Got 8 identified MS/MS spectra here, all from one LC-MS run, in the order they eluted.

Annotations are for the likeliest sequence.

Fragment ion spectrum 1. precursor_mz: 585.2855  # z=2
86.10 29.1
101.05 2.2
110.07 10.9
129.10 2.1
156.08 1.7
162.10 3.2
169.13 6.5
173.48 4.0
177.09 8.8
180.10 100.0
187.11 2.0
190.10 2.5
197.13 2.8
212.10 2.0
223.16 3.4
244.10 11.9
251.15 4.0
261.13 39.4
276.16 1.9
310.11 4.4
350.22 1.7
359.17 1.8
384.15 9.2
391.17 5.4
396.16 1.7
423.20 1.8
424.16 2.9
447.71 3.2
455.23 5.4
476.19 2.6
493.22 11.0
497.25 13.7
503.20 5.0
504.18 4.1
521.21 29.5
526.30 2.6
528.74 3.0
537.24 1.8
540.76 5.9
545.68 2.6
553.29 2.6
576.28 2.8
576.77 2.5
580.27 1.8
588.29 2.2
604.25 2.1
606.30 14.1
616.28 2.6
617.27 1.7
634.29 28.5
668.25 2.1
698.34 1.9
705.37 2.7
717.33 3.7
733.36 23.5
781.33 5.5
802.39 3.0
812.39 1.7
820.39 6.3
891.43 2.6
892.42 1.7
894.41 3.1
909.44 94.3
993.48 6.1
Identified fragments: {"177.09": "y2", "276.16": "y3", "526.30": "y5", "698.34": "y7", "812.39": "y8", "909.44": "y9", "455.23": "y9^2", "528.74": "y10^2", "261.13": "b2", "781.33": "b7", "391.17": "b7^2", "894.41": "b8", "447.71": "b8^2", "993.48": "b9", "497.25": "b9^2", "540.76": "b10^2", "891.43": "y9-H2O", "892.42": "y9-NH3", "197.13": "b2-CH4SO", "580.27": "b6-CH4SO", "717.33": "b7-CH4SO", "553.29": "parent-CH4SO^2", "576.28": "parent-H2O^2", "576.77": "parent-NH3^2", "187.11": "internal VS", "212.10": "internal PN", "223.16": "internal HI-CO", "251.15": "internal HI", "310.11": "internal GDH", "350.22": "internal HIV", "384.15": "internal PNGD", "423.20": "internal GDHI", "424.16": "internal NGDH", "521.21": "internal PNGDH", "634.29": "internal PNGDHI", "86.10": "immonium L/I", "110.07": "immonium H"}
First choice: IM[+15.9949]PNGDHIVSA
Confidence: 99%
Lower-ranked matches: none close
Formula: C49H80N14O17S
Observed mass: 1168.556 Da

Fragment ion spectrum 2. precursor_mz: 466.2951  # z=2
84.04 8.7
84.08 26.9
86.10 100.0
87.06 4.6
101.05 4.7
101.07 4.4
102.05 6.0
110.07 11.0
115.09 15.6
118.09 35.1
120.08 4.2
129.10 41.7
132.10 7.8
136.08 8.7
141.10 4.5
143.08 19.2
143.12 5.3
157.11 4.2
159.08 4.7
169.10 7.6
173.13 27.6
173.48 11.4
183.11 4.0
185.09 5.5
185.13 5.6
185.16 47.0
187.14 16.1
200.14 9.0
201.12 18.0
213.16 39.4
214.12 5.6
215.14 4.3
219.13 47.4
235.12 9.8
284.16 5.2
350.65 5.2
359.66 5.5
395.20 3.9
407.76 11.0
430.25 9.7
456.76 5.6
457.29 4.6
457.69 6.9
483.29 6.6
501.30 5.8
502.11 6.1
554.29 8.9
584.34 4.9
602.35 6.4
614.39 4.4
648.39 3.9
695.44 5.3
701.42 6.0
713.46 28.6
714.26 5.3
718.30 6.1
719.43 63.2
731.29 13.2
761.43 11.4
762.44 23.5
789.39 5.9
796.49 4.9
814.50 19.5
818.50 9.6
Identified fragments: {"118.09": "y1", "219.13": "y2", "648.39": "y6", "719.43": "y7", "818.50": "y8", "213.16": "b2", "614.39": "b6", "713.46": "b7", "814.50": "b8", "407.76": "b8^2", "201.12": "y2-H2O", "701.42": "y7-H2O", "695.44": "b7-H2O", "796.49": "b8-H2O", "185.16": "a2", "457.29": "parent-H2O^2", "200.14": "internal AK", "84.08": "immonium K-NH3", "86.10": "immonium L/I"}
First choice: IVAKTTVTV
Confidence: 99%
Lower-ranked matches: none close
Formula: C42H78N10O13
Observed mass: 930.576 Da

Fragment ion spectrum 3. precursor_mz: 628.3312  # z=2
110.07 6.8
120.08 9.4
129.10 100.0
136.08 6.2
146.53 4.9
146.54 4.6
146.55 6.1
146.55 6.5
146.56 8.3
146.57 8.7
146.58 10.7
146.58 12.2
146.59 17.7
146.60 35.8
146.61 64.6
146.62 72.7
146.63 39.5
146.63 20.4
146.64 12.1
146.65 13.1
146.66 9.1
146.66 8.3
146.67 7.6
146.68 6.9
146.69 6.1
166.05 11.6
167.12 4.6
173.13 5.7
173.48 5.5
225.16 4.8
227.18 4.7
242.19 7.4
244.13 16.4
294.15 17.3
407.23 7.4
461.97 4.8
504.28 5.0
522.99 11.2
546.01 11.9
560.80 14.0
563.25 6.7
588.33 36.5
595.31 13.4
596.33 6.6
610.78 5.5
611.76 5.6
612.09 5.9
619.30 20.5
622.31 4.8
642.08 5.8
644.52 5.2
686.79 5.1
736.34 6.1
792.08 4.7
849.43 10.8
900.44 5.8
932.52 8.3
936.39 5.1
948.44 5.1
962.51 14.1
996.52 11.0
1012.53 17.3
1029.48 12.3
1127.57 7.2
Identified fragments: {"166.05": "y1", "294.15": "y2", "407.23": "y3", "996.52": "y9", "1127.57": "y10", "736.34": "b7", "849.43": "b8", "962.51": "b9", "932.52": "y9-CH4SO", "596.33": "parent-CH4SO^2", "120.08": "immonium F"}
First choice: KMFSNAGILKM[+15.9949]
Confidence: 90%
Lower-ranked matches: none close
Formula: C55H94N14O15S2
Observed mass: 1254.648 Da

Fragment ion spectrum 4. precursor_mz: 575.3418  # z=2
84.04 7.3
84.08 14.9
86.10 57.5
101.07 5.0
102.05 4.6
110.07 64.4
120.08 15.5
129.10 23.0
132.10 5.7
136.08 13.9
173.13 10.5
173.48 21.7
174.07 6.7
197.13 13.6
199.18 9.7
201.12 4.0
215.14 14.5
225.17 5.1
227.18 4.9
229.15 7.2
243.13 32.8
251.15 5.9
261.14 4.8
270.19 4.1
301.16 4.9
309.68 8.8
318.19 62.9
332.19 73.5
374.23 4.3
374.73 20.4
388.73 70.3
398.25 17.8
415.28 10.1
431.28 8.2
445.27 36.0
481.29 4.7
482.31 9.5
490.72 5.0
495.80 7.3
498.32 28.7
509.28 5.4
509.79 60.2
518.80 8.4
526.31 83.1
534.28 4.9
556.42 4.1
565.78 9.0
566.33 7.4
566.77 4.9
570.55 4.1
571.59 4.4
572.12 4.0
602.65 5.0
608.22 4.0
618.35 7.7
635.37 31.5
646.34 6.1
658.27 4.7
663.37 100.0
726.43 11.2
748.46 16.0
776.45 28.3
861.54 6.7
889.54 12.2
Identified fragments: {"132.10": "y1", "261.14": "y2", "374.23": "y3", "270.19": "b2", "398.25": "b3", "526.31": "b4", "663.37": "b5", "332.19": "b5^2", "776.45": "b6", "388.73": "b6^2", "889.54": "b7", "445.27": "b7^2", "509.79": "b8^2", "243.13": "y2-H2O", "509.28": "b4-NH3", "646.34": "b5-NH3", "498.32": "a4", "635.37": "a5", "748.46": "a6", "861.54": "a7", "566.33": "parent-H2O^2", "199.18": "internal LL-CO", "227.18": "internal LL", "251.15": "internal HL", "84.04": "immonium E-H2O", "86.10": "immonium L/I", "101.07": "immonium Q", "102.05": "immonium E", "110.07": "immonium H"}
First choice: RLQQHLLEI
Confidence: 99%
Lower-ranked matches: none close
Formula: C51H88N16O14
Observed mass: 1148.669 Da

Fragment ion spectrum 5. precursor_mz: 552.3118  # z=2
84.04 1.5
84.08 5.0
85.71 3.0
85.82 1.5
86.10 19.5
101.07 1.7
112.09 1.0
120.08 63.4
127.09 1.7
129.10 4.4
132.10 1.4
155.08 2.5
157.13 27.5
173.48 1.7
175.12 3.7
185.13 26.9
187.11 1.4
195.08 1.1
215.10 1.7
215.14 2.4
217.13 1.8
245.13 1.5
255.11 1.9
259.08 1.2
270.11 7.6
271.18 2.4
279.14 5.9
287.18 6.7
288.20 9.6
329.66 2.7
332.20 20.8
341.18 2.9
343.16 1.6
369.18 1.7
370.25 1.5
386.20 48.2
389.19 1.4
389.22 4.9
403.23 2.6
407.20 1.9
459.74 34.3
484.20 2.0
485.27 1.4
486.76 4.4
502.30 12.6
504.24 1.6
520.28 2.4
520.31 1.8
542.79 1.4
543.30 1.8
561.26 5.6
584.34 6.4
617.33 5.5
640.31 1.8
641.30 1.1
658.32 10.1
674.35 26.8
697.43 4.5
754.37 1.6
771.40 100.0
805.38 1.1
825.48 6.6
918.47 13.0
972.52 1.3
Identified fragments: {"132.10": "y1", "279.14": "y2", "407.20": "y3", "520.28": "y4", "370.25": "b3", "485.27": "b4", "584.34": "b5", "697.43": "b6", "825.48": "b7", "972.52": "b8", "486.76": "b8^2", "215.14": "y2-CH4SO", "389.19": "y3-H2O", "520.31": "parent-CH4SO^2", "543.30": "parent-H2O^2", "84.04": "immonium Q-NH3", "84.08": "immonium K-NH3", "86.10": "immonium L/I", "101.07": "immonium Q"}
First choice: KIQDVLQM[+15.9949]L
Confidence: 90%
Lower-ranked matches: none close
Formula: C48H86N12O15S
Observed mass: 1102.609 Da
Probably mixed in: ALFPGDVDRL (2+), giving b2 185.13, y2 288.20, b3 332.20, y3 403.23, y4 502.30, y5 617.33, y6 674.35, y7 771.40, y8 918.47

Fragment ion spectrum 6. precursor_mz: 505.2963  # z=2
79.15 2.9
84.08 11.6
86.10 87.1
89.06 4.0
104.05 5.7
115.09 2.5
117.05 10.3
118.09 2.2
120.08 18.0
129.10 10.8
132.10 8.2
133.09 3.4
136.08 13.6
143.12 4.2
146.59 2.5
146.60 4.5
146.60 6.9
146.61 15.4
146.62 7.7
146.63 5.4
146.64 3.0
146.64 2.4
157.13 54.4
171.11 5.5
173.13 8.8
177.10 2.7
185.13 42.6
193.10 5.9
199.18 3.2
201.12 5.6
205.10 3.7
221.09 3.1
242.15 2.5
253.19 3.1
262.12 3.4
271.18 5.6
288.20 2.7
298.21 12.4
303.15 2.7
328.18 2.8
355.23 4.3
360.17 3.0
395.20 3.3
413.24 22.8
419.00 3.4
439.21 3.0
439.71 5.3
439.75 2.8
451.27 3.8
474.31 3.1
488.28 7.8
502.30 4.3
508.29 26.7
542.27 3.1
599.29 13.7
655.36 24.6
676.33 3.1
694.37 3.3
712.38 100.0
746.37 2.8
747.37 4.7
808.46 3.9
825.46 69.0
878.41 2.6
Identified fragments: {"132.10": "y1", "288.20": "y2", "451.27": "y3", "508.29": "y4", "655.36": "y5", "328.18": "y5^2", "712.38": "y6", "825.46": "y7", "413.24": "y7^2", "185.13": "b2", "298.21": "b3", "355.23": "b4", "502.30": "b5", "439.75": "b8^2", "271.18": "y2-NH3", "157.13": "a2", "474.31": "a5", "143.12": "internal LG-CO", "171.11": "internal LG", "177.10": "internal GF-CO", "193.10": "internal GY-CO", "205.10": "internal GF", "221.09": "internal GY", "262.12": "internal GFG", "86.10": "immonium L/I", "120.08": "immonium F", "136.08": "immonium Y"}
First choice: ALLGFGYRL
Confidence: 99%
Lower-ranked matches: none close
Formula: C49H76N12O11
Observed mass: 1008.578 Da

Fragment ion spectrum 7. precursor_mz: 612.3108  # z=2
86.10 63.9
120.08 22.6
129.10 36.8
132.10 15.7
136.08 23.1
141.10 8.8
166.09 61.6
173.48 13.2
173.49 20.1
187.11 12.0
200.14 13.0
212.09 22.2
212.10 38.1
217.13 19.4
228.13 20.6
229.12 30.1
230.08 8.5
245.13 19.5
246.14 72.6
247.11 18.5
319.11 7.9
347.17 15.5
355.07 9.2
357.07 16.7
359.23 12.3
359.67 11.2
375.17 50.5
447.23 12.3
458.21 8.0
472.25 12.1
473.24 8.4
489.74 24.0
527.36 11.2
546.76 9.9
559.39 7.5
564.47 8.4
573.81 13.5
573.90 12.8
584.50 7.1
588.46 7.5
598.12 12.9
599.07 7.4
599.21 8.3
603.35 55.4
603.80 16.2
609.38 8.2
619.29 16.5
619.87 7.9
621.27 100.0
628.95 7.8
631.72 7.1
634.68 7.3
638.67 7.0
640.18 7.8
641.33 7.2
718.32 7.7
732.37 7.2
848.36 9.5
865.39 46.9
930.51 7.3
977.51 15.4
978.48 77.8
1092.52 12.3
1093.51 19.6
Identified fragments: {"132.10": "y1", "246.14": "y2", "359.23": "y3", "603.35": "y5", "977.51": "y8", "247.11": "b2", "458.21": "b4", "621.27": "b5", "718.32": "b6", "865.39": "b7", "978.48": "b8", "1092.52": "b9", "228.13": "y2-H2O", "229.12": "y2-NH3", "848.36": "b7-NH3", "603.80": "parent-NH3^2", "212.10": "internal PN", "217.13": "internal PF-CO", "245.13": "internal PF", "375.17": "internal PNY", "472.25": "internal PFIN", "619.29": "internal PNYPF", "732.37": "internal PNYPFI", "86.10": "immonium L/I", "120.08": "immonium F", "136.08": "immonium Y"}
First choice: VM[+15.9949]PNYPFINI
Confidence: 99%
Lower-ranked matches: none close
Formula: C58H86N12O15S
Observed mass: 1222.607 Da

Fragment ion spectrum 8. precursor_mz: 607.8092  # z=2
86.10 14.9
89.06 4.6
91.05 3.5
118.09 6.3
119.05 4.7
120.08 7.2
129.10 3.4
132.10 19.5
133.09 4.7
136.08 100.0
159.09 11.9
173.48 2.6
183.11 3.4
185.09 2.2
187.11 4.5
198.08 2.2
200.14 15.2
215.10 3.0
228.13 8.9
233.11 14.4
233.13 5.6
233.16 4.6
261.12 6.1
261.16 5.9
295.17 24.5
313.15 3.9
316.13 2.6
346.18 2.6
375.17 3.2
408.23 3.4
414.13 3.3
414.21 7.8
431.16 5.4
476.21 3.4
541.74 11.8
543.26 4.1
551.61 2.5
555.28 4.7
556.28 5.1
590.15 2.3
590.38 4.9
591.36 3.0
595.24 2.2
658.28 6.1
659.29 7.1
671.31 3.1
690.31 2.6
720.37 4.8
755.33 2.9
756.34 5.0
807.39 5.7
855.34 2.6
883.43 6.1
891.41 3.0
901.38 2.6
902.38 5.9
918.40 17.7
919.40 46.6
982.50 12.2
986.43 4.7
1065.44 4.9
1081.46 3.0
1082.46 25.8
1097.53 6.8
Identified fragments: {"118.09": "y1", "233.11": "y2", "807.39": "y7", "261.16": "b2", "408.23": "b3", "720.37": "b6", "883.43": "b7", "982.50": "b8", "1097.53": "b9", "215.10": "y2-H2O", "233.16": "a2", "313.15": "internal PSQ", "476.21": "internal PSQY", "690.31": "internal PSQYVD", "86.10": "immonium L/I", "120.08": "immonium F", "136.08": "immonium Y"}
First choice: FLFPSQYVDV
Confidence: 99%
Lower-ranked matches: none close
Formula: C60H83N11O16
Observed mass: 1213.604 Da
Probably mixed in: NLWEDPYYL (2+), giving y1 132.10, b2 228.13, y2 295.17, b3 414.21, b4 543.26, y4 555.28, b5 658.28, b6 755.33, b7 918.40, b8 1081.46

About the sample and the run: Organism: Homo sapiens. Protease: none. Fragment spectra were generated by HCD and measured on Orbitrap Fusion.